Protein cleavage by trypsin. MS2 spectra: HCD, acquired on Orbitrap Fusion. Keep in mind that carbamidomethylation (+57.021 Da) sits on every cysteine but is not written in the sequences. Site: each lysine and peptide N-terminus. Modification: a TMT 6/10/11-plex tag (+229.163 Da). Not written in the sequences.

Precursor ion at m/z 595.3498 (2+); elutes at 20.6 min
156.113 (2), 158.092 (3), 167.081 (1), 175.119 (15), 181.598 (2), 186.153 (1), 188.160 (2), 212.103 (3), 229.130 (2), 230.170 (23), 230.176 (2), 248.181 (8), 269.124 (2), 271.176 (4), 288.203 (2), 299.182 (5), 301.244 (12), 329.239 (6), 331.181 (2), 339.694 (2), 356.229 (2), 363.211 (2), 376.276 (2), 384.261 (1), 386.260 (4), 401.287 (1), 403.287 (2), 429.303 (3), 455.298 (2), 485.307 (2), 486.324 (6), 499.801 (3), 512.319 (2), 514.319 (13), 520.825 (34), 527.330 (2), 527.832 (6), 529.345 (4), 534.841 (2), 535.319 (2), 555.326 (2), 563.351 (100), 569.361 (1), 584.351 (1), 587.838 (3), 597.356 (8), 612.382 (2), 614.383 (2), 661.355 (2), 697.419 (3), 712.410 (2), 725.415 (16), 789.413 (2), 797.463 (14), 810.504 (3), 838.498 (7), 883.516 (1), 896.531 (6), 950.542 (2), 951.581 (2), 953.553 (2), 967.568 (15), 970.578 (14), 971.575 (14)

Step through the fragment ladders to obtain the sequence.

Precursor neutral mass is 1188.685 Da (m/z 595.3498, charge state 2+).

y series (read from the C-terminus; start 19.018, water plus a proton):
y1 175.119: +156.101 = R
y2 288.203: +113.084 = L/I
y3 401.287: +113.084 = L/I
y4 529.345: +128.058 = Q
The gap from the last y ion to the whole peptide (MH+) is 660.35, which corresponds to a stretch that the mass alone does not identify

The b series goes from the N-terminus, and its starting value is a proton (1.007):
b1 329.239: +328.232 = V with the terminal +229.16
b2 386.260: +57.021 = G
b3 514.319: +128.059 = Q
b4 661.355: +147.036 = M(+15.99)
b5 789.413: +128.058 = Q
From the last b ion to the whole peptide (MH+, less water): 382.27 = a stretch that the mass alone does not identify

The assignment is VGQM(ox)QILR, and calculation gives its mass as 1188.685 Da. The ladders do not distinguish L from I.

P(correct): 0.99
Interpreted peaks: parent-CH4SO++ at 563.351, intact tag at 230.170, b5-CH4SO at 725.415, y1 at 175.119, y7-CH4SO at 797.463, b3 at 514.319, a1 at 301.244, b4-CH4SO at 597.356, b6-CH4SO at 838.498, a3 at 486.324, b1 at 329.239, b2 at 386.260, y2-NH3 at 271.176, y4 at 529.345, y1-NH3 at 158.092, b5 at 789.413, b4 at 661.355, y2 at 288.203, y4-NH3 at 512.319, b7-CH4SO at 951.581, y5-CH4SO at 612.382, y3-NH3 at 384.261, y3 at 401.287